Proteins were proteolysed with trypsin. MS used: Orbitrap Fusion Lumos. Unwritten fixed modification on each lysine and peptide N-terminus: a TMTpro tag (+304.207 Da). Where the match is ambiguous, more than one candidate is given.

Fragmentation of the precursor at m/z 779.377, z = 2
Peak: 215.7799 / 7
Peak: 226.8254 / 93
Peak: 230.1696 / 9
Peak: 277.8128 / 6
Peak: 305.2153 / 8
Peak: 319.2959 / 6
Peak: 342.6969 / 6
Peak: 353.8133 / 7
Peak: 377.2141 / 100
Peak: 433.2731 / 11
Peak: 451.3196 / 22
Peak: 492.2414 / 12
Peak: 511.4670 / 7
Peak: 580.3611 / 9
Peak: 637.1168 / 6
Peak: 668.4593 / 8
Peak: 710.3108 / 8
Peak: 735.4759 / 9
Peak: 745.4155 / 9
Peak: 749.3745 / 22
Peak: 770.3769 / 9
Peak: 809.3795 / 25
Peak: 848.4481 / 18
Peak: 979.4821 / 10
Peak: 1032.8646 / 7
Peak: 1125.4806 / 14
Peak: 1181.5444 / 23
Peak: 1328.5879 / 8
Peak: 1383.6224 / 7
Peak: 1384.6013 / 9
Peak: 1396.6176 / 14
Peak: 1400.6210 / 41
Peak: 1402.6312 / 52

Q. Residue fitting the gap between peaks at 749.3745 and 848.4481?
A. A gap of 99.0736 fits valine (V), residue mass 99.0684.

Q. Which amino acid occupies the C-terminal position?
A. It is arginine (R).

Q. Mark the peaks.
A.
| m/z | ion |
|---|---|
| 377.2141 | y(3)+ +TTR |
| 492.2414 | y(4)+ +N[Deamidated] |
| 710.3108 | y(6)+ +MS |
| 809.3795 | y(7)+ +V |
| 1125.4806 | y(11)+ |
| 433.2731 | b(1)+ +Q |
| 749.3745 | b(5)+ |
| 848.4481 | b(6)+ +V |
| 979.4821 | b(7)+ +M |
| 1181.5444 | b(9)+ +SN[Deamidated] |
| 1383.6224 | b(11)+ +TT |
| 770.3769 | prec-H2O++ |
| 305.2153 | intact tag |

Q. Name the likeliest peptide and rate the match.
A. QGGSDVMSN[Deamidated]TTR (prob. 99%)

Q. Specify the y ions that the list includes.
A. y3, y4, y6, y7 and y11.

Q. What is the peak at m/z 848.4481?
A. What appears at m/z 848.4481 is b(6)+, namely the first 6 residues (QGGSDV), charge 1+.

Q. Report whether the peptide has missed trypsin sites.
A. Count: 0.

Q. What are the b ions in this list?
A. b1, b5, b6, b7, b9 and b11.